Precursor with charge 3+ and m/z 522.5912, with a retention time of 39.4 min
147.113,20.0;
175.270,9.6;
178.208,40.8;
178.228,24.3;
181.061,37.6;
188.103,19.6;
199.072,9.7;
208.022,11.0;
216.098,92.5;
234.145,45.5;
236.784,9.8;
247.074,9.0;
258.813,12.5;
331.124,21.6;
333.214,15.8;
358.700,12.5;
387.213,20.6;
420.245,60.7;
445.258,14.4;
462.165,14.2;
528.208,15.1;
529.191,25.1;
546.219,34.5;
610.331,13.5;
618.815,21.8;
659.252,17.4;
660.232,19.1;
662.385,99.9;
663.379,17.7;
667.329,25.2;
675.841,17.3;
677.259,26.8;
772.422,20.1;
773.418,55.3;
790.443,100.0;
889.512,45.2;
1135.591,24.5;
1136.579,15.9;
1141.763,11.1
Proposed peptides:
  SQNTDMVQK(gg)SVSK (0.99)
Molecular formula: C62H108N20O25S | Calculated monoisotopic mass: 1564.7515 Da | Mass error: +0.2 ppm | Matched intensity: 80% | Species: Homo sapiens | Order taken from the database: S1-Q2
Peaks accounted for: y1 = 147.11 | a2 = 188.10 | b2-17 = 199.07 | b2 = 216.10 | y2 = 234.15 | int(DM) = 247.07 | int(NTD) = 331.12 | y3 = 333.21 | y6-17^2 = 387.21 | y4 = 420.25 | y7^2 = 445.26 | int(NTDM) = 462.17 | b5-18 = 528.21 | b5-17 = 529.19 | b5 = 546.22 | y10^2 = 618.82 | b6-18 = 659.25 | b6-17 = 660.23 | y5 = 662.39 | y11-17^2 = 667.33 | y11^2 = 675.84 | b6 = 677.26 | y6-18 = 772.42 | y6-17 = 773.42 | y6 = 790.44 | y7 = 889.51 | y9 = 1135.59

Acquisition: Sample origin: Homo sapiens. Recorded for this sample: strain: HEK293T; material: cells; extract: K-ε-GG ubiquitin remnant peptide enrichment. Proteins were subjected to digestion with trypsin. The spectra come from Orbitrap Fusion Lumos, and fragmentation was by HCD.